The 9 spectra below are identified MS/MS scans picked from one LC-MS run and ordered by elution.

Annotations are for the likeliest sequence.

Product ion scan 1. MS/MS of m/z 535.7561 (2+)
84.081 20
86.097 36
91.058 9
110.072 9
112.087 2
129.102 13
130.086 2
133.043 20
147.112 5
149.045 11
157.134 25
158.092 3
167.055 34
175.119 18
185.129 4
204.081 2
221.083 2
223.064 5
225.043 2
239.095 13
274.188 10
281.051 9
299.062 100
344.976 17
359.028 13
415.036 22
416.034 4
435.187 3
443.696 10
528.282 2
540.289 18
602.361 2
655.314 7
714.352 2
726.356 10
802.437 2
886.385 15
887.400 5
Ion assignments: imm L/I 86.097 | imm H 110.072 | imm R-NH3 112.087 | imm C(cam) 133.043 | a(2) 157.134 | y(1)-NH3 158.092 | y(1) 175.119 | b(2) 185.129 | y(2) 274.188 | y(7)-NH3(2+) 435.187 | y(7)(2+) 443.696 | y(4) 540.289 | y(5) 655.314 | y(6) 726.356 | y(7) 886.385
What it could be: {"ALC(cam)ADHEVR": "confident"}
Formula: C43H71N15O15S; Calculated monoisotopic mass: 1069.4975 Da; Intensity explained: 39%; Order not fixed by the main ion series: A1-L2, H6-E7

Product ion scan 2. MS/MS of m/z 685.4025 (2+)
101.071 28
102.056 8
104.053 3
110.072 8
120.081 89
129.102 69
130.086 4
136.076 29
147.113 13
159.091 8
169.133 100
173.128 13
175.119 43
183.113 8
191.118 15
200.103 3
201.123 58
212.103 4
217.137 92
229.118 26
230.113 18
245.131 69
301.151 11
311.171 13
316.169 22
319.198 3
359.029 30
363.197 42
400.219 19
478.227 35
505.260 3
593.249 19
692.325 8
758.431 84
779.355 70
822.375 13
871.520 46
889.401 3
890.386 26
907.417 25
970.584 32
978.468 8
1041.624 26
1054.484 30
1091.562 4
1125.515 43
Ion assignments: imm Q 101.071 | imm M 104.053 | a(2) 173.128 | y(1) 175.119 | b(2)-H2O 183.113 | b(2) 201.123 | internal TQA 301.151 | b(3)-H2O 311.171 | b(4) 400.219 | y(6) 758.431 | y(7) 871.520 | y(8) 970.584 | y(9) 1041.624
What it could be: {"VTQAVLPNMLKR": "confident"}
Formula: C60H108N18O16S; Calculated monoisotopic mass: 1368.7911 Da; Intensity explained: 29%; Order not fixed by the main ion series: V1-T2, P7-K11
Further peaks fit a co-eluting peptide: LMAFQSVDDSTR [z=2] - b(2) 245.131 | b(3) 316.169 | y(3) 363.197 | y(4) 478.227 | y(5) 593.249 | y(7) 779.355 | y(9) 1054.484 | y(10) 1125.515

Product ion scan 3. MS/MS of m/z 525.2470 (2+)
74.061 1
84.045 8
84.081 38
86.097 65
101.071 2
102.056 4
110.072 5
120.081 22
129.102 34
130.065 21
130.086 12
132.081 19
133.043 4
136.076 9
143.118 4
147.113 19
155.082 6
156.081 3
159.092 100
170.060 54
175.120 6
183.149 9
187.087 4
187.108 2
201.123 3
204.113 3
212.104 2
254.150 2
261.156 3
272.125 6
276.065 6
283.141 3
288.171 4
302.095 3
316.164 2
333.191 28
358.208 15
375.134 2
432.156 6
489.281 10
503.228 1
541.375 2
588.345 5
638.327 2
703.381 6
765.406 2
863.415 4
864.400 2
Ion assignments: imm K-NH3 84.081 | y(1)-H2O 129.102 | y(1)-NH3 130.086 | imm C(cam) 133.043 | y(1) 147.113 | imm W 159.092 | internal DVG 272.125 | y(2)-NH3 316.164 | y(2) 333.191 | internal C(cam)DV 375.134 | internal C(cam)DVG 432.156 | y(4) 489.281 | y(5) 588.345 | y(6) 703.381 | y(7) 863.415
What it could be: {"WC(cam)DVGVWK": "confident"}
Formula: C49H68N12O12S; Calculated monoisotopic mass: 1048.4800 Da; Intensity explained: 48%; Order not fixed by the main ion series: G5-V6

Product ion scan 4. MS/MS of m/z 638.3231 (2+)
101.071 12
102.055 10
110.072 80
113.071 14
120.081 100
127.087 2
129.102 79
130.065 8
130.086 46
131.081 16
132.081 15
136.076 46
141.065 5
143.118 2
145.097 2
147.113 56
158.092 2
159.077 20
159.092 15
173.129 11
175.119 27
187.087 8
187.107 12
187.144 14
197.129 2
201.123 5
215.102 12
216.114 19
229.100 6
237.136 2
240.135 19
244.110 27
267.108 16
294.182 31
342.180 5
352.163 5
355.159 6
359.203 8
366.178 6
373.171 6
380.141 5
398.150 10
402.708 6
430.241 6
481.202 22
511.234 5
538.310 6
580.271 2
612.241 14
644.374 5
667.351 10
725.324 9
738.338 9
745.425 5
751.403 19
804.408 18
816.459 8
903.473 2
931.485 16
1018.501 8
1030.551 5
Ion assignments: imm E 102.055 | imm H 110.072 | imm F 120.081 | y(1)-H2O 129.102 | y(1)-NH3 130.086 | a(2) 131.081 | b(2)-H2O 141.065 | y(1) 147.113 | b(2) 159.077 | internal TV-CO 173.129 | internal VD-CO 187.107 | internal TV 201.123 | internal VD 215.102 | internal VH 237.136 | b(3)-H2O 240.135 | internal HE 267.108 | y(2) 294.182 | internal DVH 352.163 | b(4)-H2O 355.159 | internal VHE 366.178 | b(4) 373.171 | internal HEM-H2O 380.141 | internal HEM 398.150 | y(6)(2+) 402.708 | internal DVHE 481.202 | internal HEML 511.234 | y(4) 538.310 | y(5) 667.351 | b(7) 738.338 | y(6) 804.408 | y(7) 903.473 | y(8) 1018.501
What it could be: {"GTVDVHEMLFK": "confident"}
Formula: C57H90N14O17S; Calculated monoisotopic mass: 1274.6329 Da; Intensity explained: 67%; Order not fixed by the main ion series: G1-T2, M8-L9

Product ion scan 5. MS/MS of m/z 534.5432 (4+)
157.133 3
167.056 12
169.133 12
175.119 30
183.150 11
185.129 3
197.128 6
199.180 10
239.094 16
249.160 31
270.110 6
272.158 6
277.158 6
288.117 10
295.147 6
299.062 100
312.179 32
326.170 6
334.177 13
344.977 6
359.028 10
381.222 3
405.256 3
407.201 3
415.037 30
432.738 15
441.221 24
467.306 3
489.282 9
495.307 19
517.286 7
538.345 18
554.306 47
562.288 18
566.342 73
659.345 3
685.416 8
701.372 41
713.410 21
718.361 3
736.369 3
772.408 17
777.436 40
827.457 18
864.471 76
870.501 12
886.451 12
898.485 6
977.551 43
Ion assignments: a(2) 249.160 | b(2) 277.158 | internal VEP 326.170 | b(3) 334.177 | y(3) 381.222 | y(9)(2+) 432.738 | y(10)(2+) 489.282 | b(5) 562.288 | b(6) 659.345 | y(8) 777.436 | y(9) 864.471 | y(10) 977.551
What it could be: {"LYGVEPVESAILSGGKPGPHK": "fairly confident"}
Formula: C97H155N25O29; Calculated monoisotopic mass: 2134.1423 Da; Intensity explained: 29%; Order not fixed by the main ion series: L1-Y2, V4-E5, V7-I11, G14-G18, P19-K21

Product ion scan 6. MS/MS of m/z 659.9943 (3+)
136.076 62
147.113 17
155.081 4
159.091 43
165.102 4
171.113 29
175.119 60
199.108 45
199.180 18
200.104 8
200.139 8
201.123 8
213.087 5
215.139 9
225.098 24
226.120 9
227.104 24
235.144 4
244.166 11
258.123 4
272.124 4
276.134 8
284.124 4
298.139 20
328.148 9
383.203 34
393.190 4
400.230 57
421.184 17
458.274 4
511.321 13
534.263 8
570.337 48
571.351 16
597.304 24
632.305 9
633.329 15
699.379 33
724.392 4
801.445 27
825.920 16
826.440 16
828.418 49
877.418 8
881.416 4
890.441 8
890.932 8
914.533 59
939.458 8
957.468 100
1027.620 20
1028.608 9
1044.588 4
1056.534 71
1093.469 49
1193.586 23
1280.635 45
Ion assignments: imm W 159.091 | a(2) 171.113 | y(1) 175.119 | b(2) 199.108 | internal LS 201.123 | internal SH 225.098 | internal PQ 226.120 | internal PE 227.104 | internal AW 258.123 | internal PEA 298.139 | b(3) 328.148 | y(3)-NH3 383.203 | y(3) 400.230 | y(5) 570.337 | y(10)(2+) 597.304 | y(11)-NH3(2+) 632.305 | y(6) 699.379 | y(14)(2+) 825.920 | y(7) 828.418 | y(15)-H2O(2+) 881.416 | y(15)(2+) 890.441 | y(8)-H2O 939.458 | y(8) 957.468 | y(9) 1056.534 | y(10) 1193.586 | y(11) 1280.635
What it could be: {"TPEAWLSHVEEEGLPQR": "confident"}
Formula: C87H132N24O29; Calculated monoisotopic mass: 1976.9592 Da; Intensity explained: 64%; Order not fixed by the main ion series: T1-P2, A4-L6, G13-L14, P15-Q16

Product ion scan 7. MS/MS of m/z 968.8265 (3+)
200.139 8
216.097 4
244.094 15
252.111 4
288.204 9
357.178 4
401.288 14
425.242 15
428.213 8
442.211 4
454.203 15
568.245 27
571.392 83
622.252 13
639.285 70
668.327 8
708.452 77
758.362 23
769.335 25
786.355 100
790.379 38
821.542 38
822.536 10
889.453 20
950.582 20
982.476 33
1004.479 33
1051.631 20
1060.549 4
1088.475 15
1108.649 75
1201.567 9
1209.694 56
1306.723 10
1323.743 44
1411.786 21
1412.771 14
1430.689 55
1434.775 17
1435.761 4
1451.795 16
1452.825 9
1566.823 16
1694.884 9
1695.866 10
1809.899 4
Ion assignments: b(2) 216.097 | internal DQ 244.094 | internal HN 252.111 | y(2) 288.204 | internal LDGA 357.178 | y(3) 401.288 | internal PVLD 425.242 | b(8)(2+) 442.211 | b(4) 454.203 | b(5) 568.245 | y(5) 571.392 | b(6)-NH3 622.252 | b(6) 639.285 | y(6) 708.452 | a(7) 758.362 | b(7)-NH3 769.335 | b(7) 786.355 | y(7) 821.542 | y(8) 950.582 | b(9) 982.476 | y(9) 1051.631 | y(10) 1108.649 | y(11) 1209.694 | y(12)-NH3 1306.723 | y(12) 1323.743 | y(13)-NH3 1434.775 | y(13) 1451.795 | y(14) 1566.823 | y(16) 1694.884 | y(17) 1809.899
What it could be: {"NTTHNAFPVLDGADQNTGTELHGLILR": "confident"}
Formula: C125H198N38O42; Calculated monoisotopic mass: 2903.4526 Da; Intensity explained: 76%; Order not fixed by the main ion series: N1-T2, T3-H4, G12-A13, G23-L24, L26-R27
Further peaks fit a co-eluting peptide: DALKSGEEEELYLPDTIDVGTSNQQR [z=3] - y(7) 790.379 | y(8) 889.453 | y(9) 1004.479 | b(10) 1088.475 | b(11) 1201.567 | y(13) 1430.689

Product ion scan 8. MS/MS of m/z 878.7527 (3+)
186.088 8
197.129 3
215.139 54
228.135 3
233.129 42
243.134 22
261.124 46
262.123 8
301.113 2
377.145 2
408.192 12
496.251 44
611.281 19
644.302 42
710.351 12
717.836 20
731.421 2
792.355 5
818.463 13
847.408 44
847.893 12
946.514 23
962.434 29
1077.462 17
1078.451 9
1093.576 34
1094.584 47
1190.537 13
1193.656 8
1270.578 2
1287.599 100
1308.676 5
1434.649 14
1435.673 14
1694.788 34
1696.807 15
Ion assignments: a(2) 215.139 | internal LN 228.135 | internal PY-CO 233.129 | b(2) 243.134 | internal PY 261.124 | internal GNE 301.113 | y(3)-NH3 408.192 | y(4) 496.251 | y(5) 611.281 | y(11)(2+) 644.302 | y(6) 710.351 | y(12)(2+) 717.836 | y(7) 847.408 | y(14)(2+) 847.893 | y(8) 962.434 | y(9) 1077.462 | y(10) 1190.537 | y(11)-NH3 1270.578 | y(11) 1287.599 | y(14) 1694.788
What it could be: {"EILNGNEGLPYFPLDDHVDAYSR": "confident"}
Formula: C118H172N30O39; Calculated monoisotopic mass: 2633.2398 Da; Intensity explained: 73%; Order not fixed by the main ion series: E1-I2, L3-L9, P10-Y11, A20-R23

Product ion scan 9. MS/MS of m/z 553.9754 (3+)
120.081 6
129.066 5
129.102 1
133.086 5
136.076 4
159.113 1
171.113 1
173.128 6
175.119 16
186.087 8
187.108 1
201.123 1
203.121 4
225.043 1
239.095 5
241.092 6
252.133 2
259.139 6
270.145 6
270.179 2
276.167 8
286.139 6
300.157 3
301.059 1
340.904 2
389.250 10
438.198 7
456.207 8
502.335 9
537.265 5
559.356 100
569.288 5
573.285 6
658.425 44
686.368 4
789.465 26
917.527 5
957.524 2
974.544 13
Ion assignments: a(2) 159.113 | internal LG 171.113 | internal TV-CO 173.128 | y(1) 175.119 | internal GQ 186.087 | b(2) 187.108 | internal TV 201.123 | y(2)-NH3 259.139 | b(3)-H2O 270.145 | internal VGL 270.179 | y(2) 276.167 | internal VDA 286.139 | internal DAL 300.157 | y(3) 389.250 | y(4) 502.335 | y(5) 559.356 | b(6) 573.285 | y(6) 658.425 | b(7) 686.368 | y(7) 789.465 | y(8) 917.527 | y(9)-NH3 957.524 | y(9) 974.544
What it could be: {"VSTVDALGQMVGLITR": "confident"}
Formula: C71H126N20O23S; Calculated monoisotopic mass: 1658.9025 Da; Intensity explained: 81%; Order not fixed by the main ion series: V1-S2, T3-A6

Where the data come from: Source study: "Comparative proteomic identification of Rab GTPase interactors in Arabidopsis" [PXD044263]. The sample was sourced from Arabidopsis thaliana. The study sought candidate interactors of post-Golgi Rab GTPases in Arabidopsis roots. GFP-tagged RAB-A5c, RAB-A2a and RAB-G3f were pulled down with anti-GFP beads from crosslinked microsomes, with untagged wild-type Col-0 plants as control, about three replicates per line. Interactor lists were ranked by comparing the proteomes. Sample details: strain: Col-0; material: roots; treatment: naphthyl acetic acid; dose: 5 µM; time: 3 days after treatment (17 days growth); medium: 0.3x Murashige and Skoog, 1% sucrose, liquid; extract: anti-GFP co-immunoprecipitation of crosslinked microsomes. The digesting enzyme was trypsin. Mass spectrometer used: Q Exactive.